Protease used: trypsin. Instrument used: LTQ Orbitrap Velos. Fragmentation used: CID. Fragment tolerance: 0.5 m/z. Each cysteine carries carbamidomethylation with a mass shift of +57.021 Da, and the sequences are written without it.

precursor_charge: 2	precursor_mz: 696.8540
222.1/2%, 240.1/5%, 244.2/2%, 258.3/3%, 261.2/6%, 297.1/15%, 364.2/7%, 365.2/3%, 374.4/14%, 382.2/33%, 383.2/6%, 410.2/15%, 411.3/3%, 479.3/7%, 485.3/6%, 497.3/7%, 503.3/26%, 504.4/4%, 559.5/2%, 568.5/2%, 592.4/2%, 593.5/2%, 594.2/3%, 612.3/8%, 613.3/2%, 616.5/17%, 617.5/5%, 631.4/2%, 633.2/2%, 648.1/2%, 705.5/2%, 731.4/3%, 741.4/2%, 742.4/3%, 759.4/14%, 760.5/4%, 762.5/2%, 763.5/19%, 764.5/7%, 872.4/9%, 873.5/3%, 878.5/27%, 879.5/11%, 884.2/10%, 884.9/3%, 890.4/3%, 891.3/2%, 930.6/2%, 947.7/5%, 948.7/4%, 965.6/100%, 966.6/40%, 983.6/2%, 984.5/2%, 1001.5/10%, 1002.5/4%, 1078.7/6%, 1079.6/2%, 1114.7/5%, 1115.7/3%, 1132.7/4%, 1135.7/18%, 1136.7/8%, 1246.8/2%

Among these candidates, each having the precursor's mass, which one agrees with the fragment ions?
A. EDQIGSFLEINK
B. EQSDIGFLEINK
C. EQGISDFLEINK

C, i.e. EQGISDFLEINK. Count the b and y ions that match: 9 for A, 12 for B and 15 for C.

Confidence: firm, 99%
What each peak is: y2 +NK = 261.2; y3 +I = 374.4; y4 +E = 503.3; y5 +L = 616.5; y6 +F = 763.5; y6^2+ = 382.2; y7 +D = 878.5; y8 +S = 965.6; y9 +I = 1078.7; y10 +G = 1135.7; y10^2+ = 568.5; b2 +EQ = 258.3; b8 = 890.4; b10 +EI = 1132.7; y2-NH3 = 244.2; y4-H2O = 485.3; b2-H2O = 240.1; b3-H2O = 297.1; b4-H2O = 410.2; b5-H2O = 497.3; b6-H2O = 612.3; b7-H2O = 759.4; b8-H2O = 872.4; b9-H2O = 1001.5; b10-H2O = 1114.7; y4 13C = 504.4; y5 13C = 617.5; y6 13C = 764.5; y7 13C = 879.5; b8 13C = 891.3; y8 13C = 966.6; y9 13C = 1079.6; y10 13C = 1136.7